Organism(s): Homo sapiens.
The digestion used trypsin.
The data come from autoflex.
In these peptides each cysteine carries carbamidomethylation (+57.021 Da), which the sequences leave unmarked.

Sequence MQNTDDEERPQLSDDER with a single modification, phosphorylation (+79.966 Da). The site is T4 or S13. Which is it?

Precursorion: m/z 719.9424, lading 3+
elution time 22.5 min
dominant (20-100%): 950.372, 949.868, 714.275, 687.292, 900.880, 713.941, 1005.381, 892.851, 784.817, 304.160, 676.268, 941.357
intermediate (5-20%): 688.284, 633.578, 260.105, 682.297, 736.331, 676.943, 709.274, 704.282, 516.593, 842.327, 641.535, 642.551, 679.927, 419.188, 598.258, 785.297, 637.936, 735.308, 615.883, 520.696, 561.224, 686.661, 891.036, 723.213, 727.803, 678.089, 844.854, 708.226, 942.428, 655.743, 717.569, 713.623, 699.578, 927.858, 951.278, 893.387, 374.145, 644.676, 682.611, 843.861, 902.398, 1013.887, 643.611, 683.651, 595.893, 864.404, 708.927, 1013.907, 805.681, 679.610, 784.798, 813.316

Answer: S13 (MQNTDDEERPQLS[Phospho]DDER). There is a fit between y9++ at 598.258, y12++ at 784.817 and y13++ at 842.327 and S13, and none between y9++ at 598.258, y12++ at 784.817 and y13++ at 842.327 and T4.

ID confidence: secure
Labelled peaks: {"b2": 260.105, "y2": 304.160, "b3": 374.145, "y3": 419.188, "y9++": 598.258, "y16+++": 676.268, "precursor-H3PO4+++": 687.292, "precursor-H2O+++": 713.941, "precursor-NH3+++": 714.275, "y12++": 784.817, "y13++": 842.327, "y14-H3PO4++": 843.861, "y14++": 892.851, "y15-H3PO4++": 900.880, "b15++": 927.858, "y15-NH3++": 941.357, "y15++": 949.868, "y15++ isotope": 950.372, "y16-NH3++": 1005.381, "y16++": 1013.907}